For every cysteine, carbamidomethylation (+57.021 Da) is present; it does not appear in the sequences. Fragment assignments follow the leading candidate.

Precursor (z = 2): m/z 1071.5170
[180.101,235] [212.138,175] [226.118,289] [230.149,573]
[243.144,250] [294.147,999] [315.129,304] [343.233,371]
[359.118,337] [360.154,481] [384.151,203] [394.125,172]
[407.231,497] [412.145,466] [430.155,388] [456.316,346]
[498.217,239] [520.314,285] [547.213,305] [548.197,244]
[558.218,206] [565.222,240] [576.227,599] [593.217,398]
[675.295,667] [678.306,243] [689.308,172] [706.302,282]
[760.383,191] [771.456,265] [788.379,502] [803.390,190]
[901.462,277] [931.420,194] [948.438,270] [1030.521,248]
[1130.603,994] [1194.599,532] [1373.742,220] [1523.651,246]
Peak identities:
294.15: y2 +M[+15.9949]K
407.23: y3 +L
520.31: y4 +L
1194.60: y10
315.13: b4
430.16: b5 +D
593.22: b6 +Y
706.30: b7 +L
948.44: b9 +NK
1523.65: b14
230.15: y2-CH4SO
343.23: y3-CH4SO
456.32: y4-CH4SO
771.46: y7-CH4SO
1130.60: y10-CH4SO
412.15: b5-H2O
931.42: b9-NH3
565.22: a6
678.31: a7
359.12: internal-GADD
360.15: internal-PFD
394.13: internal-DDY
576.23: internal-PFDSE
675.30: internal-PFDSEV
Interpretation: AGADDYLNKPFDSEVLLM[+15.9949]K
Conf.: 99%
Lower-ranked matches: nothing close
Formula: C95H148N22O32S | Mass error: -7.3 ppm | Bond coverage: 9 of 18 | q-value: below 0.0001 | Protein match: Two component transcriptional regulator, winged helix family (Fjoh_3460, A5FEA3) | Location: 98-116 | Measured neutral mass: 2141.019 Da | Order taken from the database: A1-D4, N8-K9, P10-E14, M18-K19

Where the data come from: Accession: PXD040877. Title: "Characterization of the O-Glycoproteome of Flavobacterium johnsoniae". The analysed material came from Flavobacterium johnsoniae UW101. Sample details: strain: UW101; material: soluble fraction; extract: SDS-PAGE gel bands, trypsin digest. Enzyme used for proteolysis: trypsin. The instrument used was Orbitrap Fusion Lumos.